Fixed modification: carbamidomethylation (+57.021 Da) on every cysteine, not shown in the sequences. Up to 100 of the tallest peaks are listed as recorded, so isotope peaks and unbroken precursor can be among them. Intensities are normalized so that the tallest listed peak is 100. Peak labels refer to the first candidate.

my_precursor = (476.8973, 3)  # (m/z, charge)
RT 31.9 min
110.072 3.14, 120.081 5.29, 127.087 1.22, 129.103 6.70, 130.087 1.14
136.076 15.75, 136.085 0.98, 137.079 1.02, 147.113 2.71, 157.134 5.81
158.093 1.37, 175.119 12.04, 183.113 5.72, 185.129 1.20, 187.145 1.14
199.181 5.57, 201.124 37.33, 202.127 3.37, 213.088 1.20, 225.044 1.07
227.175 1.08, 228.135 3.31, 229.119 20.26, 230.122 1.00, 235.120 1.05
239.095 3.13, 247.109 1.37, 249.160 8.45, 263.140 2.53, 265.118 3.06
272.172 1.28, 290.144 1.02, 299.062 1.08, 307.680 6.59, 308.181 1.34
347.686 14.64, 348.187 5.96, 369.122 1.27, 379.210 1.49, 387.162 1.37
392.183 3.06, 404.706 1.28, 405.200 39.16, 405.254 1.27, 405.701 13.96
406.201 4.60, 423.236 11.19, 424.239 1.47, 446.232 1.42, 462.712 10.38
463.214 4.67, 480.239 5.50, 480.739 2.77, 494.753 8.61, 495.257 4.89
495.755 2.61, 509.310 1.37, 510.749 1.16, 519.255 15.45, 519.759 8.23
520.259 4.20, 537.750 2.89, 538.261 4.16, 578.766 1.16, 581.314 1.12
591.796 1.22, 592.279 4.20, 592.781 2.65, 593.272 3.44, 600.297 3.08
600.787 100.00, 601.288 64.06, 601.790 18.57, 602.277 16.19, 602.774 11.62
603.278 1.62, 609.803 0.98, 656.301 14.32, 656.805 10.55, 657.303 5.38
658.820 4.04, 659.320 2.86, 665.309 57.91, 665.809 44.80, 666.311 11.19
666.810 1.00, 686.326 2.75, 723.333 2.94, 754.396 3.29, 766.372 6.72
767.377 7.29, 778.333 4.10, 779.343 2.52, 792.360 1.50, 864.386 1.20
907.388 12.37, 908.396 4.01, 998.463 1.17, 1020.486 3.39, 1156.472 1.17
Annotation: y1 at 175.119, y3 at 423.236, y4 at 538.261, y5 2+ at 347.686, y6 2+ at 405.200, y7 2+ at 462.712, y8 2+ at 519.255, y9 2+ at 600.787, y10 2+ at 665.309, b2 at 229.119, b3 at 392.183, y1-NH3 at 158.093, y6-NH3 at 792.360, y7-NH3 at 907.388, y8-NH3 at 1020.486, y9-NH3 2+ at 592.279, y10-H2O 2+ at 656.301, b5-H2O at 602.277, a2 at 201.124, internal DDR at 387.162, internal EYL at 406.201, imm(F) at 120.081, imm(Y) at 136.076, imm(Y) isotope at 137.079, a2 isotope at 202.127, b2 isotope at 230.122, y5 2+ isotope at 348.187, y6 2+ isotope at 405.701, y3 isotope at 424.239, y7 2+ isotope at 463.214, y8 2+ isotope at 519.759, y8 2+ 2nd isotope at 520.259, y9-NH3 2+ isotope at 592.781, y9 2+ isotope at 601.288, y9 2+ 2nd isotope at 601.790, b5-H2O isotope at 603.278, y10-H2O 2+ isotope at 656.805, y10-H2O 2+ 2nd isotope at 657.303, y10 2+ isotope at 665.809, y10 2+ 2nd isotope at 666.311, y10 2+ 3rd isotope at 666.810, y7-NH3 isotope at 908.396
Sequence: VEYLDDRN[+0.9840]TFR - firm
PTMs: deamidation on N8
Intensity explained: 78%
Bonds covered: 9 of 10
Source protein: Cellular tumor antigen p53 (TP53, P04637)
Protein positions: 203-213
Neutral mass: 1427.670 Da
Residues the ladder does not order: T9-F10

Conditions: Sample source (organism): Homo sapiens. enzyme=trypsin. Note that fragmentation was by HCD.